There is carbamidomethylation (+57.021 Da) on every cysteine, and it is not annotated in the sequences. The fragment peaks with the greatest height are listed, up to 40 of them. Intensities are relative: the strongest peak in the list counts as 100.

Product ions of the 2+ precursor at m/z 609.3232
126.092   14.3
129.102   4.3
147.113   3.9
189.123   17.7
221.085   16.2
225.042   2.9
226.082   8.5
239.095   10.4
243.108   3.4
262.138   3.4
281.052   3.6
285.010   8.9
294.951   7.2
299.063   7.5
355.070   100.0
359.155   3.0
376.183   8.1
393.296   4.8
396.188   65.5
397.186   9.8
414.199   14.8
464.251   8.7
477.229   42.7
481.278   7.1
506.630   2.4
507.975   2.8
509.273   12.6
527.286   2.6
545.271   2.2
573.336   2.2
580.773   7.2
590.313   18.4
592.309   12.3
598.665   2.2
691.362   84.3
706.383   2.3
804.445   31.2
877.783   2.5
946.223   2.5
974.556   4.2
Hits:
#1 ENK[Acetyl]ITITNDK [0.85]
#2 [Acetyl]-ENKITITNDK [0.15]
Elemental formula: C51H88N14O20
Precursor mass error: +1.6 ppm
Bonds covered: 8 of 9
Order not fixed by the main ion series: E1-N2
Peak assignments for the first candidate:
126.092   14.3 = Imm-K(ac)-NH3
129.102   4.3 = y1-H2O
147.113   3.9 = y1
189.123   17.7 = unknown
221.085   16.2 = unknown
225.042   2.9 = unknown
226.082   8.5 = b2-H2O
239.095   10.4 = unknown
243.108   3.4 = unknown
262.138   3.4 = y2
281.052   3.6 = unknown
285.010   8.9 = unknown
294.951   7.2 = unknown
299.063   7.5 = unknown
355.070   100.0 = unknown
359.155   3.0 = y3-NH3
376.183   8.1 = y3
393.296   4.8 = unknown
396.188   65.5 = b3-H2O
397.186   9.8 = unknown
414.199   14.8 = b3
464.251   8.7 = unknown
477.229   42.7 = y4
481.278   7.1 = unknown
506.630   2.4 = unknown
507.975   2.8 = unknown
509.273   12.6 = b4-H2O
527.286   2.6 = b4
545.271   2.2 = unknown
573.336   2.2 = unknown
580.773   7.2 = unknown
590.313   18.4 = y5
592.309   12.3 = unknown
598.665   2.2 = unknown
691.362   84.3 = y6
706.383   2.3 = unknown
804.445   31.2 = y7
877.783   2.5 = unknown
946.223   2.5 = unknown
974.556   4.2 = y8

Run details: Sample from Homo sapiens. Protein cleavage by trypsin. Fragment ions were generated by HCD.